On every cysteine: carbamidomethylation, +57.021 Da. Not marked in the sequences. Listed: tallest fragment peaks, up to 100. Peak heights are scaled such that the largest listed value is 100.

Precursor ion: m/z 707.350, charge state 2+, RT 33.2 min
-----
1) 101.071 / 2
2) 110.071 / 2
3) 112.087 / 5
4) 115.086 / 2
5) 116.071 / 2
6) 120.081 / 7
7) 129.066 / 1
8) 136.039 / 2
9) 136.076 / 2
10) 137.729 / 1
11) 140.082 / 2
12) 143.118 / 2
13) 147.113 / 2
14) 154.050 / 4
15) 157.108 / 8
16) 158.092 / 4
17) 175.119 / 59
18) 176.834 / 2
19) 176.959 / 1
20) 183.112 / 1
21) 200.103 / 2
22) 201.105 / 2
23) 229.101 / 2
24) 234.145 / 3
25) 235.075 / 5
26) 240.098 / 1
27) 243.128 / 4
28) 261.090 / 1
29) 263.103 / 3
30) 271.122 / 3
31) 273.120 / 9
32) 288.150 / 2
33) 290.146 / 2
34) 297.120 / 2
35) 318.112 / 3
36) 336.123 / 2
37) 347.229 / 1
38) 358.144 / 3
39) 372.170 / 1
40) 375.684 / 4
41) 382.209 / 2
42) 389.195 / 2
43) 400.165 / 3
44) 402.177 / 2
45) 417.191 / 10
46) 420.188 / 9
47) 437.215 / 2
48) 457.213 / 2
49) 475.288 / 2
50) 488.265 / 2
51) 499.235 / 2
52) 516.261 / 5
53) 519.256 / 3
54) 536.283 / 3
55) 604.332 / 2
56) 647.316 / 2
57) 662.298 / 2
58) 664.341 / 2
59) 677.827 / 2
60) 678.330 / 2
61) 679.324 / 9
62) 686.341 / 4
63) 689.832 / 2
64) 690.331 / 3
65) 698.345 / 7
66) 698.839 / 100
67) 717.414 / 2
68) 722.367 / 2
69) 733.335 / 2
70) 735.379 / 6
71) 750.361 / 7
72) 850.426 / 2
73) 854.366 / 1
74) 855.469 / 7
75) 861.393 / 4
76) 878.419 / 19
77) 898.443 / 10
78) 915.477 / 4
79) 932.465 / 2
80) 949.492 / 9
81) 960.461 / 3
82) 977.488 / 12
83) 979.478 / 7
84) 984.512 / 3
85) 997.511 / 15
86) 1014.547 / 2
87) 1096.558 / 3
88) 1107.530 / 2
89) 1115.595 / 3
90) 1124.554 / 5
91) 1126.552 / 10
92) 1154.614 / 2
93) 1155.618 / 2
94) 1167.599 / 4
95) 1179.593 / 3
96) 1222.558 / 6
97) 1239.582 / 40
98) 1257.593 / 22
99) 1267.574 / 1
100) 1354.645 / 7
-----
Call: RMEVYAQVFDR
Confidence: secure, 99%
Chemical formula: C62H96N18O18S
Theoretical neutral mass: 1412.6871 Da
Bond coverage: 10 of 10
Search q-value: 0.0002
Residues the ladder does not order: none
Marked peaks: 175.119 -> y1 | 290.146 -> y2 | 437.215 -> y3 | 536.283 -> y4 | 664.341 -> y5 | 735.379 -> y6 | 898.443 -> y7 | 997.511 -> y8 | 1126.552 -> y9 | 1257.593 -> y10 | 288.150 -> b2 | 417.191 -> b3 | 516.261 -> b4 | 679.324 -> b5 | 750.361 -> b6 | 375.684 -> b6(2+) | 878.419 -> b7 | 977.488 -> b8 | 1124.554 -> b9 | 1239.582 -> b10 | 157.108 -> y1-18 | 158.092 -> y1-17 | 273.120 -> y2-17 | 420.188 -> y3-17 | 519.256 -> y4-17 | 647.316 -> y5-17 | 271.122 -> b2-17 | 400.165 -> b3-17 | 499.235 -> b4-17 | 662.298 -> b5-17 | 733.335 -> b6-17 | 861.393 -> b7-17 | 960.461 -> b8-17 | 1107.530 -> b9-17 | 1222.558 -> b10-17 | 389.195 -> a3 | 488.265 -> a4 | 722.367 -> a6 | 850.426 -> a7 | 949.492 -> a8 | 1096.558 -> a9 | 698.345 -> precursor-18(2+) | 698.839 -> precursor-17(2+) | 200.103 -> internal AQ | 261.090 -> internal ME | 263.103 -> internal FD | 101.071 -> Imm-Q | 112.087 -> Imm-R-17 | 120.081 -> Imm-F | 136.076 -> Imm-Y
Likely co-fragmented peptide: SM[Oxidation]TVDM[Oxidation]LEQLSK [z=2] - 147.113 -> y1 | 234.145 -> y2 | 235.075 -> b2 | 336.123 -> b3 | 347.229 -> y3 | 475.288 -> y4 | 604.332 -> y5 | 717.414 -> y6 | 979.478 -> y8 | 1179.593 -> y10

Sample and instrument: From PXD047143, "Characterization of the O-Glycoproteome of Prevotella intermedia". The analysed material came from Prevotella intermedia ATCC 25611 = DSM 20706. Sample conditions: strain: ATCC 25611. enzyme=trypsin. The mass spectrometer used was Orbitrap Fusion Lumos, with HCD as the fragmentation method.